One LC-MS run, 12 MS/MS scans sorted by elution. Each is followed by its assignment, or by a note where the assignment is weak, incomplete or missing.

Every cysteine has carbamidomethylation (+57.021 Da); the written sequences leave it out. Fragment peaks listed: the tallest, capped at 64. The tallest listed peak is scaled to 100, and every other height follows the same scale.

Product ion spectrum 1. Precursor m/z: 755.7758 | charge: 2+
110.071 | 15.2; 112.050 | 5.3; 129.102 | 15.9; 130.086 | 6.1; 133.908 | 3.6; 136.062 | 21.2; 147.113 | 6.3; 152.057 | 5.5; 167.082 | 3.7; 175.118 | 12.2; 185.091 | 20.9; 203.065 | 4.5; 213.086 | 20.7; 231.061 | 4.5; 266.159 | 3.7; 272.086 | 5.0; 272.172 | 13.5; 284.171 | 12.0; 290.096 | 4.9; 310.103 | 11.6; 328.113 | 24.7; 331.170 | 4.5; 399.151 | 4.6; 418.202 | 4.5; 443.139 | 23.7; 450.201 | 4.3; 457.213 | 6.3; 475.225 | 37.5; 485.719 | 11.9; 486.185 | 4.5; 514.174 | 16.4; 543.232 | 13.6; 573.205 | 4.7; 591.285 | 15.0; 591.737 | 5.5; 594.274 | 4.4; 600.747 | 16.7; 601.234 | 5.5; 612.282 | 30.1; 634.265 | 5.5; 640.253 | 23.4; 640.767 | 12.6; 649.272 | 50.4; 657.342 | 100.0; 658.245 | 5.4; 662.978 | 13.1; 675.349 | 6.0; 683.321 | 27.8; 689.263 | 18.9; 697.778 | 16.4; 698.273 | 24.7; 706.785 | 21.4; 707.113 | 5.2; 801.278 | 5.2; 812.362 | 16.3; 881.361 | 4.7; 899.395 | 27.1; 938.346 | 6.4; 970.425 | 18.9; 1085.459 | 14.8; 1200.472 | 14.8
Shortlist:
- DPDDASEAHGSSS[Phospho]R 50%
- DPDDASEAHGSS[Phospho]SR 35%
- DPDDASEAHGS[Phospho]SSR 10%
Peaks accounted for, assuming the first:
imm(H) 110.071
y(1) 175.118
a(2) 185.091
int. DD-CO 203.065
b(2) 213.086
int. DD 231.061
b(3)-H2O 310.103
b(3) 328.113
y(3)-H3PO4 331.170
int. PDDA 399.151
y(4)-H3PO4 418.202
b(4) 443.139
y(9)-H3PO4²⁺ 450.201
y(5)-H3PO4 475.225
y(10)-H3PO4²⁺ 485.719
a(5) 486.185
b(5) 514.174
y(11)-H3PO4²⁺ 543.232
y(5) 573.205
y(12)-H3PO4²⁺ 600.747
y(6)-H3PO4 612.282
y(13)-H3PO4²⁺ 649.272
y(7)-H3PO4 683.321
parent-H3PO4²⁺ 706.785
y(8)-H3PO4 812.362
y(9)-H3PO4 899.395
b(9) 938.346
y(10)-H3PO4 970.425
y(11)-H3PO4 1085.459
y(12)-H3PO4 1200.472

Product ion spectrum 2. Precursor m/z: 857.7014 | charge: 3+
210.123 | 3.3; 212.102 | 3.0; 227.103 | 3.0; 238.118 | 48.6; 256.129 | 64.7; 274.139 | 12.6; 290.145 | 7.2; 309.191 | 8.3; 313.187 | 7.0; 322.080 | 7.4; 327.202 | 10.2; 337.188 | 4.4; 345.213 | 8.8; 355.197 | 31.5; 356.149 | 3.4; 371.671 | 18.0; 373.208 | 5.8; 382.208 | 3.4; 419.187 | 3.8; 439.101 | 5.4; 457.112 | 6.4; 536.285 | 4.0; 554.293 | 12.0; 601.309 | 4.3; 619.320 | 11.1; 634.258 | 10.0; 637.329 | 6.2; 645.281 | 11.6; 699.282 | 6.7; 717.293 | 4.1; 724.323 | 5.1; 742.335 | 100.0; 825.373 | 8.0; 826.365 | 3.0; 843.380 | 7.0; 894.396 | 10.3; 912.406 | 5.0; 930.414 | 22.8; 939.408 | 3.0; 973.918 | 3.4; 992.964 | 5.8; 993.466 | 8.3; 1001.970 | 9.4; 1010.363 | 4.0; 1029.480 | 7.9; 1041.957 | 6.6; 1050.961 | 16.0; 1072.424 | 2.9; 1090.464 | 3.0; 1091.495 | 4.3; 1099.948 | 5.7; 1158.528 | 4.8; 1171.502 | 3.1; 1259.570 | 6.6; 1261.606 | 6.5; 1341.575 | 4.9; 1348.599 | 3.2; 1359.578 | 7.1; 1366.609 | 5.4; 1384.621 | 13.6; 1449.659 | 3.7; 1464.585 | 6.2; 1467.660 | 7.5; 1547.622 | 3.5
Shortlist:
- ATTVPGS[Phospho]PSKT[Phospho]PEEVSTPPEEDR 90%
- ATTVPGS[Phospho]PS[Phospho]KTPEEVSTPPEEDR 10%
Calculated monoisotopic mass: 2570.0826 Da
Peaks accounted for, assuming the first:
int. PE 227.103
b(3)-H2O 256.129
b(3) 274.139
y(2) 290.145
int. PSK 313.187
int. PGS[Phospho] 322.080
a(4) 345.213
b(4)-H2O 355.197
y(6)²⁺ 371.671
b(4) 373.208
y(3) 419.187
b(12)-NH3²⁺ 634.258
y(5) 645.281
y(6)-H2O 724.323
y(6) 742.335
y(7)-H2O 825.373
y(7)-NH3 826.365
y(7) 843.380
y(8)-H2O 912.406
y(8) 930.414
y(16)²⁺ 939.408
y(17)-H3PO4²⁺ 973.918
y(9) 1029.480
y(19)-H3PO4²⁺ 1050.961
y(19)²⁺ 1099.948
y(10) 1158.528
y(12)-H2O 1366.609
y(12) 1384.621
y(13)-H3PO4 1467.660
y(13)-H2O 1547.622

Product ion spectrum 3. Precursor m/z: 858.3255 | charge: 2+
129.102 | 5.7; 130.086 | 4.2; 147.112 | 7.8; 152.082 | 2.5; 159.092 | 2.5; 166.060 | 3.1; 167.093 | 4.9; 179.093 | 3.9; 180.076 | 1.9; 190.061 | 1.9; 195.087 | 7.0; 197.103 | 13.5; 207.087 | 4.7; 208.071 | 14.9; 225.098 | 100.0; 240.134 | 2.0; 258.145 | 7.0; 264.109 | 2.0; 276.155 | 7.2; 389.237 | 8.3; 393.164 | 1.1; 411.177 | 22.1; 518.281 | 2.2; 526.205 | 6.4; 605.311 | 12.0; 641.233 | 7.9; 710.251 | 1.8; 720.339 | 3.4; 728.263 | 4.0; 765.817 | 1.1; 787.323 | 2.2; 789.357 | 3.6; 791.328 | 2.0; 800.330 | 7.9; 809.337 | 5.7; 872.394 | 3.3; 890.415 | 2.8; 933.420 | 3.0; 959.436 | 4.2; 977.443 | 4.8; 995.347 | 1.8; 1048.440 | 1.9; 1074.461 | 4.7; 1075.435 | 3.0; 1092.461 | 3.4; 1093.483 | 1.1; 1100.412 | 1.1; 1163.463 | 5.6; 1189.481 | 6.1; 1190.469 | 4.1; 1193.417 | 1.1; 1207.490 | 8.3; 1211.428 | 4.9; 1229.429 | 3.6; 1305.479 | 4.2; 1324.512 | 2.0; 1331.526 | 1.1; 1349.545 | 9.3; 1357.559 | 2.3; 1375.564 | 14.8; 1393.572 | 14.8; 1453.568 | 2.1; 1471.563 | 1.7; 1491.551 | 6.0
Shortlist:
- SHWDDSTS[Phospho]DSELEK 80%
- SHWDDST[Phospho]SDSELEK 15%
Peaks accounted for, assuming the first:
y(1)-H2O 129.102
y(1)-NH3 130.086
y(1) 147.112
imm(W) 159.092
a(2) 197.103
b(2)-H2O 207.087
b(2) 225.098
y(2)-H2O 258.145
y(2) 276.155
y(3) 389.237
b(3)-H2O 393.164
b(3) 411.177
y(4) 518.281
b(4) 526.205
y(5) 605.311
b(5) 641.233
b(6)-H2O 710.251
y(6) 720.339
b(6) 728.263
y(13)-H3PO4²⁺ 765.817
y(7)-H3PO4 789.357
parent-H3PO4²⁺ 809.337
y(8)-H3PO4 890.415
y(9)-H3PO4 977.443
y(10)-H3PO4 1092.461
y(11)-H3PO4 1207.490
b(11)-H3PO4 1229.429
y(11) 1305.479
y(12)-H3PO4 1393.572
b(13)-H3PO4 1471.563
y(12) 1491.551

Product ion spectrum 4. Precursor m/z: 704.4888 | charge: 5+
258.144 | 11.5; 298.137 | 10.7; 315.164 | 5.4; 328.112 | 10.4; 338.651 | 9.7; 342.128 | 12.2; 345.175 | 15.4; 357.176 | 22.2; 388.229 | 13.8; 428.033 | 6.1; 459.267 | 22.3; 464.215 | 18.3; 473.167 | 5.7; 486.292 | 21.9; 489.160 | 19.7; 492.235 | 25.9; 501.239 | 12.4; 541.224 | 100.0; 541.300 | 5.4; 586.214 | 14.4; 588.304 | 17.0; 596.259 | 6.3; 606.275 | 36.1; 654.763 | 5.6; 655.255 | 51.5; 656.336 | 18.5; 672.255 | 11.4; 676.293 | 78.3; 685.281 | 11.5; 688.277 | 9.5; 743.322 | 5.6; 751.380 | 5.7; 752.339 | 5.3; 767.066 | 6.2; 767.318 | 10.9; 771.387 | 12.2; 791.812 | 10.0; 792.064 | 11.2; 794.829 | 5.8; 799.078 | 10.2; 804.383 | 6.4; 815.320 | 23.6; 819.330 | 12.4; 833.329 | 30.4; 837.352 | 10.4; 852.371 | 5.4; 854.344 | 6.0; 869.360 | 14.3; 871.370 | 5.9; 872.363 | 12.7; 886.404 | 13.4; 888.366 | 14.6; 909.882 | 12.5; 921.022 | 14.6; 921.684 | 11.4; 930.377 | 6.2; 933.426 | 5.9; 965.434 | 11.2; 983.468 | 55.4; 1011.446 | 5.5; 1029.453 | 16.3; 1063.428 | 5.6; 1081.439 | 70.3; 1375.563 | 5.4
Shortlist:
- NLESEGKPEDEGSTEDEAKS[Phospho]DEEEKPDMEGK 90%
Calculated monoisotopic mass: 3517.4087 Da
Peaks accounted for:
y(3)-H2O 315.164
y(6)²⁺ 338.651
b(3) 357.176
y(4) 464.215
y(10)²⁺ 596.259
y(6) 676.293
y(12)-H3PO4²⁺ 688.277
y(13)-H3PO4²⁺ 752.339
y(7) 804.383
y(15)-H3PO4²⁺ 852.371
y(16)-H3PO4²⁺ 909.882
y(24)³⁺ 921.022
y(8) 933.426
y(12)-H3PO4 1375.563

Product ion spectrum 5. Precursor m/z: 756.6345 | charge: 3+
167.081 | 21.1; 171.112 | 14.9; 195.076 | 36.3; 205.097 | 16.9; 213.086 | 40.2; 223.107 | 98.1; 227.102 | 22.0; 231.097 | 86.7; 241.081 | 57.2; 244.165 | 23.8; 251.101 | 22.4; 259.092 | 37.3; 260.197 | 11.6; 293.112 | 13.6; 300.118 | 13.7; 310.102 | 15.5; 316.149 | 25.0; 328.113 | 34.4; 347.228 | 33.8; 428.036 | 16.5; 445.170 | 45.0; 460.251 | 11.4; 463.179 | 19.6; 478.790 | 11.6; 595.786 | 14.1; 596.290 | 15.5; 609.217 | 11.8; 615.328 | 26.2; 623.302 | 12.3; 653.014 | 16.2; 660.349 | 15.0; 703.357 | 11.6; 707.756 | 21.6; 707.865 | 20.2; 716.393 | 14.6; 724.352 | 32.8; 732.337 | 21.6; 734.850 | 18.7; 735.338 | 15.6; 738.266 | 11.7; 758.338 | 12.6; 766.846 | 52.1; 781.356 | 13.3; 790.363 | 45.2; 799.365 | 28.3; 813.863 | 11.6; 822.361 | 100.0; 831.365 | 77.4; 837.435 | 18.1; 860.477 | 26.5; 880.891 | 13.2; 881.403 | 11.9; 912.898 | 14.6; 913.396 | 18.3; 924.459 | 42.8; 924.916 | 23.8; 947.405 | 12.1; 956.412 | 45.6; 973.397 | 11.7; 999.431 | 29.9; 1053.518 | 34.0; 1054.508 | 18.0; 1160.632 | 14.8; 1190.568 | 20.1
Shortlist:
- EESYES[Phospho]SGEHESLTM[Oxidation]ESLK 95%
- EESYESS[Phospho]GEHESLTM[Oxidation]ESLK 5%
Calculated monoisotopic mass: 2266.8825 Da
Peaks accounted for, assuming the first:
a(2) 231.097
b(2)-H2O 241.081
b(2) 259.092
y(2) 260.197
b(3)-H2O 328.113
y(3) 347.228
y(10)²⁺ 595.786
y(10)²⁺ isotope 596.290
y(5) 623.302
y(6)-CH4SO 660.349
y(6) 724.352
y(13)²⁺ 732.337
y(14)-H3PO4²⁺ 766.846
y(15)-H3PO4²⁺ 831.365
y(7) 837.435
y(16)-H3PO4²⁺ 912.898
y(16)-H3PO4²⁺ isotope 913.396
y(8) 924.459
y(17)-H3PO4²⁺ 956.412
y(9) 1053.518
y(10) 1190.568

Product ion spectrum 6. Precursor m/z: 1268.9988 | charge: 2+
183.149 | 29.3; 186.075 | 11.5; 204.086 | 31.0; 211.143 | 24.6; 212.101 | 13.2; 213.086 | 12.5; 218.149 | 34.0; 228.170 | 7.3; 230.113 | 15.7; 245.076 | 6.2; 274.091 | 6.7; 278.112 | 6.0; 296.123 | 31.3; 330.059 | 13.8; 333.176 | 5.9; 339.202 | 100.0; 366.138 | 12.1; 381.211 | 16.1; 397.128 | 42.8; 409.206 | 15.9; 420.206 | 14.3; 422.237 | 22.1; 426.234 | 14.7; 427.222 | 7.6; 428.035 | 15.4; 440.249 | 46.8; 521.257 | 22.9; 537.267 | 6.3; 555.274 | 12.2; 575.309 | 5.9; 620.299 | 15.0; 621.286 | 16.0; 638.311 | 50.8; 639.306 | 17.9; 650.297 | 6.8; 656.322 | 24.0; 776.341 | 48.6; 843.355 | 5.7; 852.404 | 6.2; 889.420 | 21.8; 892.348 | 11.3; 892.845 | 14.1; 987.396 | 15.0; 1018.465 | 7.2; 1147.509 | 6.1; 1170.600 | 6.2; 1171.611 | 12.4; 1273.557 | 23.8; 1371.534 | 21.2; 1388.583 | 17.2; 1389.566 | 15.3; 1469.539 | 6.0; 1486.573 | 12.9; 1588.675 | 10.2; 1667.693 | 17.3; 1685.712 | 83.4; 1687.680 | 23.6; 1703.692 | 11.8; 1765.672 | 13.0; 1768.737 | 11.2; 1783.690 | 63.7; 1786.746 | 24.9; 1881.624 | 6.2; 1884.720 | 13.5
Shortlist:
- ESPLQTPAEDGS[Phospho]EELGS[Phospho]ETSDAK 99%
Calculated monoisotopic mass: 2535.9779 Da
Peaks accounted for:
y(2) 218.149
b(3)-H2O 296.123
y(3) 333.176
int. PLQ 339.202
b(4)-H2O 409.206
y(4) 420.206
int. SPLQ 426.234
b(4) 427.222
int. PLQT 440.249
y(5) 521.257
b(5)-H2O 537.267
b(5) 555.274
b(6)-H2O 638.311
b(6)-NH3 639.306
y(6) 650.297
b(6) 656.322
y(8)-H3PO4 776.341
y(9)-H3PO4 889.420
y(17)-H3PO4²⁺ 892.348
y(17)-H3PO4²⁺ isotope 892.845
y(9) 987.396
y(10)-H3PO4 1018.465
y(11)-H3PO4 1147.509
y(13)-H3PO4 1371.534
y(14)-H3PO4 1486.573
y(17)-H3PO4 1783.690
y(18)-H3PO4 1884.720

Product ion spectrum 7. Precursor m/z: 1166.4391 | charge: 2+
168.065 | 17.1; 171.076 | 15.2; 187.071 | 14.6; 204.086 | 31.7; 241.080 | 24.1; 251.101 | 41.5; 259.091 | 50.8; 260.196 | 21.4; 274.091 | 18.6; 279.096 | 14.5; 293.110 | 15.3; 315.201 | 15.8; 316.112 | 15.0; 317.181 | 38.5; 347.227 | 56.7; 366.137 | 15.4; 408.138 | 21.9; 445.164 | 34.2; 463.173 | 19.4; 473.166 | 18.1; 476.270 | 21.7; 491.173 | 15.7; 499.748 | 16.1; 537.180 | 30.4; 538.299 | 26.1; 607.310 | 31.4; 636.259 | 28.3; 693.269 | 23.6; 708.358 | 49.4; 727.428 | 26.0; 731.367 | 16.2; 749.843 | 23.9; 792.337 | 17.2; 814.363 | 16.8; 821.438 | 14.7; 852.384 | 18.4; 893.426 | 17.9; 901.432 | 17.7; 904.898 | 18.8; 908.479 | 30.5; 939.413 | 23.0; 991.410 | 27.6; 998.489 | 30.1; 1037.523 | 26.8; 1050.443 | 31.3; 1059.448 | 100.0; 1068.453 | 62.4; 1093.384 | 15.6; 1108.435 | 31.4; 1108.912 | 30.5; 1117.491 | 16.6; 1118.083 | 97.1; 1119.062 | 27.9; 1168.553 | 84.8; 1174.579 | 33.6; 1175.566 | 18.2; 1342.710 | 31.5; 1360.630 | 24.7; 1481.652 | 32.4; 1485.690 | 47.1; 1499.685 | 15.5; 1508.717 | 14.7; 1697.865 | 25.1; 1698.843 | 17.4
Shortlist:
- EES[Phospho]YES[Phospho]SGEHESLTMESLK 55%
- EES[Phospho]YESS[Phospho]GEHESLTMESLK 35%
- EESYES[Phospho]S[Phospho]GEHESLTMESLK 10%
Peaks accounted for, assuming the first:
b(2)-H2O 241.080
b(2) 259.091
y(2) 260.196
y(3) 347.227
y(4) 476.270
b(4)-H3PO4 491.173
y(5) 607.310
y(6) 708.358
y(7) 821.438
y(16)-H3PO4²⁺ 904.898
y(8) 908.479
y(9) 1037.523
b(18)²⁺ 1093.384
y(10) 1174.579
y(12) 1360.630

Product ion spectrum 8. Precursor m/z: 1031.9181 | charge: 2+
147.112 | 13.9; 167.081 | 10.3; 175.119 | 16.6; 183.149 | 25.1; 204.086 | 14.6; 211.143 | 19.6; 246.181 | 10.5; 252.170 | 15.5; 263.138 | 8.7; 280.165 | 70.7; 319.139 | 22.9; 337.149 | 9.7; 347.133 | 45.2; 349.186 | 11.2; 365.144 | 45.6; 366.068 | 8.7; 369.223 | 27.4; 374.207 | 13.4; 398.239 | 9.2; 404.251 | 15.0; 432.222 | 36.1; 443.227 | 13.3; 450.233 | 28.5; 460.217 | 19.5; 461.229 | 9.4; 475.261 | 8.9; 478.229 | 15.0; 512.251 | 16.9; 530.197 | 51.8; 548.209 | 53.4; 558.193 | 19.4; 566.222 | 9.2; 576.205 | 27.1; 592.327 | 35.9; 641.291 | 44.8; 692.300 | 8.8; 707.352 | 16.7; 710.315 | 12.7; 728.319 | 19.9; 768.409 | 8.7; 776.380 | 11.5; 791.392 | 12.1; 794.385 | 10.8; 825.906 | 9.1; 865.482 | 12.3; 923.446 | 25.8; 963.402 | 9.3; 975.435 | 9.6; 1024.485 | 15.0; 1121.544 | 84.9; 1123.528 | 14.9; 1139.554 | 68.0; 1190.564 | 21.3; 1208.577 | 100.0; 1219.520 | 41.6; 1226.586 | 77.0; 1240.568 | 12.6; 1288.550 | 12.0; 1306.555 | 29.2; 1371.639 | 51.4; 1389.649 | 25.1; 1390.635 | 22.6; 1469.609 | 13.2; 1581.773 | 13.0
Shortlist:
- ESS[Phospho]PLYSPTFS[Phospho]DSTSAVK 60%
- ES[Phospho]SPLYSPTFS[Phospho]DSTSAVK 15%
- ESS[Phospho]PLYSPT[Phospho]FSDSTSAVK 15%
Peaks accounted for, assuming the first:
y(1) 147.112
y(2) 246.181
b(3)-H2O 366.068
int. PLY 374.207
y(4) 404.251
b(5)-H2O 576.205
y(6) 592.327
y(7) 707.352
y(8)-H3PO4 776.380
y(15)-H3PO4²⁺ 791.392
y(9)-H3PO4 923.446
y(10)-H3PO4 1024.485
y(11)-H3PO4 1121.544
y(12)-H3PO4 1208.577
y(11) 1219.520
y(12)-H2O 1288.550
y(12) 1306.555
y(13)-H3PO4 1371.639
y(13) 1469.609
y(15)-H3PO4 1581.773

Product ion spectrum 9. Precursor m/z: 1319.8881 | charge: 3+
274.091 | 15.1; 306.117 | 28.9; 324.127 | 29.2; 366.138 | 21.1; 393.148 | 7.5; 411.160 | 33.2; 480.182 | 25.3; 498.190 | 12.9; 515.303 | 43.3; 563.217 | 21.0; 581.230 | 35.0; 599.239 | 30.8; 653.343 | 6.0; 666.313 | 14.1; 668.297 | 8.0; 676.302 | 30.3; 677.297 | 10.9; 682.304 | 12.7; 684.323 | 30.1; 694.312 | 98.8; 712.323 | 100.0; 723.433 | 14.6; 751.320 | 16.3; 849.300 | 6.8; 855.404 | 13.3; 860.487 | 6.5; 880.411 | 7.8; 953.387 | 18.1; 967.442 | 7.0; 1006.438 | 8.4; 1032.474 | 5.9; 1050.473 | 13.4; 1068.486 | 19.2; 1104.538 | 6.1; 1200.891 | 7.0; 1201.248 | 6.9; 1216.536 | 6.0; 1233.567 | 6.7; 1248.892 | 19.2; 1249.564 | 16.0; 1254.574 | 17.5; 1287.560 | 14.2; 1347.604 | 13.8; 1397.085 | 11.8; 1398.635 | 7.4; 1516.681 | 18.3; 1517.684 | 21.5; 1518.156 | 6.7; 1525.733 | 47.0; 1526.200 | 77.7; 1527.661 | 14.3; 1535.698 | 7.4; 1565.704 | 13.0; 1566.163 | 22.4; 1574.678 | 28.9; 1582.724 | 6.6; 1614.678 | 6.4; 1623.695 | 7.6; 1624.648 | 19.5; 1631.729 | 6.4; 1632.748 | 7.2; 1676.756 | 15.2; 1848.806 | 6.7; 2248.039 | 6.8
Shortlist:
- GEHSSTLPASTPSYTSGTSPTSLSSLEEDSDS[Phospho]S[Phospho]PSRR 80%
- GEHSSTLPASTPSYTSGTSPTSLSSLEEDSDSS[Phospho]PS[Phospho]RR 5%
Peaks accounted for, assuming the first:
b(3)-H2O 306.117
b(3) 324.127
b(4)-H2O 393.148
b(4) 411.160
b(5)-H2O 480.182
b(5) 498.190
y(4) 515.303
b(6)-H2O 581.230
b(6) 599.239
y(5) 682.304
a(7) 684.323
b(7)-H2O 694.312
b(7) 712.323
y(6)-H3PO4 751.320
y(6) 849.300
b(9) 880.411
y(8)-H3PO4 953.387
b(10) 967.442
y(18)-H3PO4²⁺ 1006.438
b(11)-H2O 1050.473
b(11) 1068.486
b(15) 1516.681
b(15) isotope 1517.684
y(30)-H3PO4²⁺ 1574.678
y(30)-H2O²⁺ 1614.678
b(19) 1848.806

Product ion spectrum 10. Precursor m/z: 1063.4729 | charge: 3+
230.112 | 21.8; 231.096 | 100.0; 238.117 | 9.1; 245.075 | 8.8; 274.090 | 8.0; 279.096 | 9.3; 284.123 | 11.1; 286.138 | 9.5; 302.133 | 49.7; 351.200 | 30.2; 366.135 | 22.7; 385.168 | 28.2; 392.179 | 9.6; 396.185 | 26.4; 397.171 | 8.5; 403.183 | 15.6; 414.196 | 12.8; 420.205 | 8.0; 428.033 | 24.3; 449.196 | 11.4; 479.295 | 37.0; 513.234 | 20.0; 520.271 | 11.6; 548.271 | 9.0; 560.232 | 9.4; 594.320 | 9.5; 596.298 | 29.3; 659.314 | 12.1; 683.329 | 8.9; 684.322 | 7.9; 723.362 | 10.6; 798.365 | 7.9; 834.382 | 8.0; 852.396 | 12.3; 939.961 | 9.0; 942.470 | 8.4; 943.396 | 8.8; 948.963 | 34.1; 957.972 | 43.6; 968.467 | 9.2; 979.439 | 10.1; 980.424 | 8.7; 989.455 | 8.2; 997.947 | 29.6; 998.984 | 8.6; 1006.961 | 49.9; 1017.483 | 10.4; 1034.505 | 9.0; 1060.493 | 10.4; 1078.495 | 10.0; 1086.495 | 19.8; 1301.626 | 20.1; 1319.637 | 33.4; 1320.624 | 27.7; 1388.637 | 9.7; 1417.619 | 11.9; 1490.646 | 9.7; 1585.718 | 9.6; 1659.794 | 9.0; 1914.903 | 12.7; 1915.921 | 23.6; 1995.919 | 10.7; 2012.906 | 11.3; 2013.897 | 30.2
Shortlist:
- TEATQGLDYVPSAGTIS[Phospho]PTSS[Phospho]LEEDKGFK 55%
- TEATQGLDYVPSAGTIS[Phospho]PTS[Phospho]SLEEDKGFK 15%
- TEATQGLDYVPSAGTIS[Phospho]PT[Phospho]SSLEEDKGFK 5%
Peaks accounted for, assuming the first:
int. TQ 230.112
b(2) 231.096
int. ED 245.075
int. DY 279.096
b(3)-H2O 284.123
int. GLD 286.138
b(3) 302.133
y(3) 351.200
b(4)-H2O 385.168
int. LDY 392.179
b(4) 403.183
int. QGLD 414.196
y(4) 479.295
b(5)-H2O 513.234
y(5) 594.320
b(7)-H2O 683.329
b(7)-NH3 684.322
y(6) 723.362
b(8)-H2O 798.365
y(7)-H2O 834.382
y(7) 852.396
b(9) 979.439
y(19)-H3PO4²⁺ 1006.961
y(9)-H3PO4 1034.505
b(10)-H2O 1060.493
b(10) 1078.495
y(12)-H3PO4 1319.637
y(12) 1417.619
y(19)-H3PO4 2012.906

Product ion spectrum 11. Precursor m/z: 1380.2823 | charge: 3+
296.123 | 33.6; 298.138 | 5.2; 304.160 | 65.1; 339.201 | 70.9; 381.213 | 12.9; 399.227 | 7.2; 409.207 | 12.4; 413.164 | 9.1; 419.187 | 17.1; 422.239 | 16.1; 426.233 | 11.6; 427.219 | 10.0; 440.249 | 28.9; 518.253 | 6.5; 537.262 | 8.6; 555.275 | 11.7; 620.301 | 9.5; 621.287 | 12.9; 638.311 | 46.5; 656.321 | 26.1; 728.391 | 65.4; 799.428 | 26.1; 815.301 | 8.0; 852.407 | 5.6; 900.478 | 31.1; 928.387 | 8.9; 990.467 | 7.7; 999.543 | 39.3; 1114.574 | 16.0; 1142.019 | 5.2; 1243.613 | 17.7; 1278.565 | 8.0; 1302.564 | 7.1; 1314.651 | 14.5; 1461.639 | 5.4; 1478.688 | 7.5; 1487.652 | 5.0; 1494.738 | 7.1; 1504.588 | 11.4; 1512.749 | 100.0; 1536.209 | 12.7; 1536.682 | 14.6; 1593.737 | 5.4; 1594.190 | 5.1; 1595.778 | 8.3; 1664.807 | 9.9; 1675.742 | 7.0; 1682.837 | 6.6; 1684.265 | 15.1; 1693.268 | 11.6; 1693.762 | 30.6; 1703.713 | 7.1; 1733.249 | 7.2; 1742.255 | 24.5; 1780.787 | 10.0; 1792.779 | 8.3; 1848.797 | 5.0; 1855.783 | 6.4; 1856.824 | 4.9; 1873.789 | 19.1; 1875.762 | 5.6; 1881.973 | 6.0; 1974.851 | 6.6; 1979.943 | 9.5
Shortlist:
- ESPLQTPAEDGSEELGSETSDAKST[Phospho]PTAEDVTAPLVDER 95%
Calculated monoisotopic mass: 4137.8275 Da
Peaks accounted for:
b(3)-H2O 296.123
int. PAE 298.138
y(2) 304.160
int. PLQ 339.201
b(4)-H2O 409.207
int. PAED 413.164
y(3) 419.187
int. SPLQ 426.233
b(4) 427.219
int. PLQT 440.249
y(4) 518.253
b(5)-H2O 537.262
b(5) 555.275
b(6)-H2O 638.311
b(6) 656.321
y(6) 728.391
y(7) 799.428
y(8) 900.478
y(18)²⁺ 990.467
y(9) 999.543
y(10) 1114.574
y(21)²⁺ 1142.019
y(11) 1243.613
y(24)²⁺ 1278.565
y(12) 1314.651
y(14)-H2O 1494.738
y(14) 1512.749
y(15)-H3PO4 1595.778
y(15)-H2O 1675.742
y(33)-H3PO4²⁺ 1693.268
y(15) 1693.762
y(33)-H2O²⁺ 1733.249
y(33)²⁺ 1742.255
y(16) 1780.787
y(34)²⁺ 1792.779

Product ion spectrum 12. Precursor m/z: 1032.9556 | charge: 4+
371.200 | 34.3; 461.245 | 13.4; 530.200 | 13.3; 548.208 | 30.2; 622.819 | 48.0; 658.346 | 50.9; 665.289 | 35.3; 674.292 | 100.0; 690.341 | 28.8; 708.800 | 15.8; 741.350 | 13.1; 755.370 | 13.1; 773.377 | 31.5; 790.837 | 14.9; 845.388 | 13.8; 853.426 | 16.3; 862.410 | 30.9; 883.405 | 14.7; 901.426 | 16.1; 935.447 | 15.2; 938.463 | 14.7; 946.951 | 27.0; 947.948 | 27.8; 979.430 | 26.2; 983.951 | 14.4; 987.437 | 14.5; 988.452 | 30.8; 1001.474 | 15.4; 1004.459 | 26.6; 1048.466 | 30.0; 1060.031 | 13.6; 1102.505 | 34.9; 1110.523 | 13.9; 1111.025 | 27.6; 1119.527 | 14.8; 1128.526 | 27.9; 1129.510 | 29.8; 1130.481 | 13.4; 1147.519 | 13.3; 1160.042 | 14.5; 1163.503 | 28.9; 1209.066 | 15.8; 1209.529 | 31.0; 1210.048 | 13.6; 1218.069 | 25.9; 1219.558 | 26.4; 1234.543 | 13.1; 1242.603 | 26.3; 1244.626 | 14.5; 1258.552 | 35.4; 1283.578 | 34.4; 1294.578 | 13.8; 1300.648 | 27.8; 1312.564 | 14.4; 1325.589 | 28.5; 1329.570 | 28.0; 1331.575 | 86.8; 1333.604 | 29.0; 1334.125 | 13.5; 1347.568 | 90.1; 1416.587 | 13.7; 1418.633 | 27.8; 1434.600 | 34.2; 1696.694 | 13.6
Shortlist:
- QSPDHPTVGAGVLHITENGPTEVDYS[Phospho]PSDM[Oxidation]QDSSLSHK 45%
- QSPDHPTVGAGVLHIT[Phospho]ENGPTEVDYSPSDM[Oxidation]QDSSLSHK 25%
- QSPDHPTVGAGVLHITENGPT[Phospho]EVDYSPSDM[Oxidation]QDSSLSHK 10%
- QS[Phospho]PDHPTVGAGVLHITENGPTEVDYSPSDM[Oxidation]QDSSLSHK 5%
Peaks accounted for, assuming the first:
y(3) 371.200
b(5)-NH3 548.208
y(6) 658.346
y(12)-H2O²⁺ 665.289
y(12)²⁺ 674.292
b(14)-NH3²⁺ 690.341
y(13)-H3PO4²⁺ 708.800
y(7)-H2O 755.370
y(7) 773.377
b(8)-NH3 845.388
b(8) 862.410
y(8)-H2O 883.405
y(8) 901.426
b(19)-H2O²⁺ 946.951
y(9) 1048.466
b(22)-H2O²⁺ 1110.523
b(22)-NH3²⁺ 1111.025
b(22)²⁺ 1119.527
b(12)-H2O 1128.526
b(12)-NH3 1129.510
b(23)-H2O²⁺ 1160.042
y(10) 1163.503
b(24)-NH3²⁺ 1218.069
y(34)³⁺ 1234.543
b(13)-NH3 1242.603
y(12)-CH4SO 1283.578
y(12)-H2O 1329.570
y(12) 1347.568
y(13)-H3PO4 1416.587

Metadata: The study's record names Macaca mulatta and Rattus norvegicus. Conditions of this sample: material: dorsolateral prefrontal cortex; time: 15.5 years of age; age group: young; extract: heat-stable fraction, TiO2 phosphopeptide enrichment. Digest: trypsin. Instrument | Q Exactive.